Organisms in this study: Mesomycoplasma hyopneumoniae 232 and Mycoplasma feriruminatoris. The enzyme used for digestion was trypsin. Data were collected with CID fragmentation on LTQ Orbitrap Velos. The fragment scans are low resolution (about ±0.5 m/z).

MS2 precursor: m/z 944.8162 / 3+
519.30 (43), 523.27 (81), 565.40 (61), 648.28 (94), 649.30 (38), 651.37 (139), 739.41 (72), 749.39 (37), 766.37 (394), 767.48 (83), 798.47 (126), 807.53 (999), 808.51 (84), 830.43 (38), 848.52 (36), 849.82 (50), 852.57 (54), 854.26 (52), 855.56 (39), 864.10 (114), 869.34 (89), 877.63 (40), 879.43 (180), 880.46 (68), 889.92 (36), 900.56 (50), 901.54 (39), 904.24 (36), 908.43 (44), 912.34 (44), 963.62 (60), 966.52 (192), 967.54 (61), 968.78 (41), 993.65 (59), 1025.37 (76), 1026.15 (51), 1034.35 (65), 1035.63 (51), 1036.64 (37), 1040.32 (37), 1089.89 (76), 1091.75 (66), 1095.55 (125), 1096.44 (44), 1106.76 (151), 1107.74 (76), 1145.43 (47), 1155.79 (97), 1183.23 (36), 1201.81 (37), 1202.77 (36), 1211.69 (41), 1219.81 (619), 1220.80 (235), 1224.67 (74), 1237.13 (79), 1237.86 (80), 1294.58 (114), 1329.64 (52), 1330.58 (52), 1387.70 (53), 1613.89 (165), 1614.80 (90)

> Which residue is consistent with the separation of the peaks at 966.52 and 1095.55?
Gap: 129.03 | Match: glutamate (E) | Residue mass: 129.04

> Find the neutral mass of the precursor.
2831.427 Da; that is (m/z − 1.00728) times 3.

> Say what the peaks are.
523.27 -> y4 | 651.37 -> y5 +Q | 766.37 -> y6 +D | 879.43 -> y7 +L | 966.52 -> y8 +S | 1095.55 -> y9 +E | 1224.67 -> y10 +E | 1387.70 -> y11 +Y | 1613.89 -> y13 +PE | 807.53 -> y13++ | 864.10 -> y14++ +I | 993.65 -> b9 | 1106.76 -> b10 +L | 1219.81 -> b11 +I | 869.34 -> b15++ | 1091.75 -> b19++ | 1155.79 -> b20++ +Q | 1237.13 -> b21++ +Y | 1294.58 -> b22++ +N | 1329.64 -> b23++ +A | 749.39 -> y6-NH3 | 798.47 -> y13-H2O++ | 852.57 -> a8 | 767.48 -> y6 isotope | 967.54 -> y8 isotope | 1096.44 -> y9 isotope | 1107.74 -> b10 isotope | 1220.80 -> b11 isotope | 1614.80 -> y13 isotope

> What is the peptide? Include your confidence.
ALDINQKPILIPEYEESLDQYNAR [0.99]